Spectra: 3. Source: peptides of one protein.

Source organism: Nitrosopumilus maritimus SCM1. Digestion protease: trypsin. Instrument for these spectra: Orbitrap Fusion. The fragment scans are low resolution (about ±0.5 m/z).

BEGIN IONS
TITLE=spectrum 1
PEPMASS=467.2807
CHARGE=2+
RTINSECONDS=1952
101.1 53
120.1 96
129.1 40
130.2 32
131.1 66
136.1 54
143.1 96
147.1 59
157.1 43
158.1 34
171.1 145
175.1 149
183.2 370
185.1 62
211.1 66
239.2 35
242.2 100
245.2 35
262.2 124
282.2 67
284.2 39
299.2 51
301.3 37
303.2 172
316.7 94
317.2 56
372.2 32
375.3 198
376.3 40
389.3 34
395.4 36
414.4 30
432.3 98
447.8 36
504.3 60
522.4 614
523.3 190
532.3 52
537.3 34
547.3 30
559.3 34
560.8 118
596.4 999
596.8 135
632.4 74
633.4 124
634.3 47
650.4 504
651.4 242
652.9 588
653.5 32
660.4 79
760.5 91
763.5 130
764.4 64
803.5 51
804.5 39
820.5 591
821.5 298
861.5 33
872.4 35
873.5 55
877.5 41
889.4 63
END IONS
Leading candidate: LGLQFLSR
Estimated confidence: 0.99
Fragment annotation: [(175.1, "y(1)"), (262.2, "y(2)"), (375.3, "y(3)"), (522.4, "y(4)"), (650.4, "y(5)"), (763.5, "y(6)"), (820.5, "y(7)"), (171.1, "b(2)"), (284.2, "b(3)"), (559.3, "b(5)"), (157.1, "y(1)-H2O"), (245.2, "y(2)-NH3"), (504.3, "y(4)-H2O"), (632.4, "y(5)-H2O"), (633.4, "y(5)-NH3"), (316.7, "y(5)-H2O++"), (803.5, "y(7)-NH3"), (395.4, "b(4)-NH3"), (143.1, "a(2)"), (120.1, "imm. F"), (376.3, "y(3) iso1"), (523.3, "y(4) iso1"), (634.3, "y(5)-NH3 iso1"), (651.4, "y(5) iso1"), (764.4, "y(6) iso1"), (821.5, "y(7) iso1")]

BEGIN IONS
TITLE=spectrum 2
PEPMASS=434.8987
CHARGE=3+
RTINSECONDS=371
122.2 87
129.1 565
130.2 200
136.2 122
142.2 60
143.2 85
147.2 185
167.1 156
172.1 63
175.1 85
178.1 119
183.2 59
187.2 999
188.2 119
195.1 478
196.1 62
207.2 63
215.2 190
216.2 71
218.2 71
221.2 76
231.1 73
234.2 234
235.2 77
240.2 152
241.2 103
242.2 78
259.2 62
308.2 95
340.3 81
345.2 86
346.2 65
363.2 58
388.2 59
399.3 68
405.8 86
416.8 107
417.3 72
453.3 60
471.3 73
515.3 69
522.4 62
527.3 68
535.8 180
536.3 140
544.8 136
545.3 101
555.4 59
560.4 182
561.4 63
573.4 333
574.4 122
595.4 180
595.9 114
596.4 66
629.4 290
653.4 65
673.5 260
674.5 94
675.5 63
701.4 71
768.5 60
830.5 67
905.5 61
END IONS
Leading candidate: TIEEEKPIESK
Estimated confidence: 0.99
Fragment annotation: [(147.2, "y(1)"), (234.2, "y(2)"), (363.2, "y(3)"), (573.4, "y(5)"), (701.4, "y(6)"), (830.5, "y(7)"), (544.8, "y(9)++"), (215.2, "b(2)"), (129.1, "y(1)-H2O"), (345.2, "y(3)-H2O"), (187.2, "a(2)"), (574.4, "y(5) iso1")]

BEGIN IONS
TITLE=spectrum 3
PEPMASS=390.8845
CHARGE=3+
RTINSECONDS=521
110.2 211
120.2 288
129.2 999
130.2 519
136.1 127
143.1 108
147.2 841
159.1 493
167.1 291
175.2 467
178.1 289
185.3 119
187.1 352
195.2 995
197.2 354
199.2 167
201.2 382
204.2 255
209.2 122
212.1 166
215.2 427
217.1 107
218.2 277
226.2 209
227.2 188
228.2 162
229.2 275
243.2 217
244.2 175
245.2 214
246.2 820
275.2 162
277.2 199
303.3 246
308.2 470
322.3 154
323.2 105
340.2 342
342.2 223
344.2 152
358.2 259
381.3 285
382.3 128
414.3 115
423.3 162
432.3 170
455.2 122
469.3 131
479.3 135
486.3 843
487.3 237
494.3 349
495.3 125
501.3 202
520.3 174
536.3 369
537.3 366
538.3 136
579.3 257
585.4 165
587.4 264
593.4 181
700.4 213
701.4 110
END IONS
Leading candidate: IEDLDVPNKK
Estimated confidence: 0.99
Fragment annotation: [(147.2, "y(1)"), (275.2, "y(2)"), (486.3, "y(4)"), (585.4, "y(5)"), (700.4, "y(6)"), (243.2, "b(2)"), (358.2, "b(3)"), (129.2, "y(1)-H2O"), (469.3, "y(4)-NH3"), (340.2, "b(3)-H2O"), (215.2, "a(2)"), (487.3, "y(4) iso1"), (701.4, "y(6) iso1")]

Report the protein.
Type 2 DNA topoisomerase 6 subunit B (top6B, A9A3P2).

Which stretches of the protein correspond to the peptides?
IEDLDVPNKK (317-326), LGLQFLSR (547-554), TIEEEKPIESK (616-626).

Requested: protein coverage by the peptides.
The peptides include 29 of the 626 residues of the protein (5%).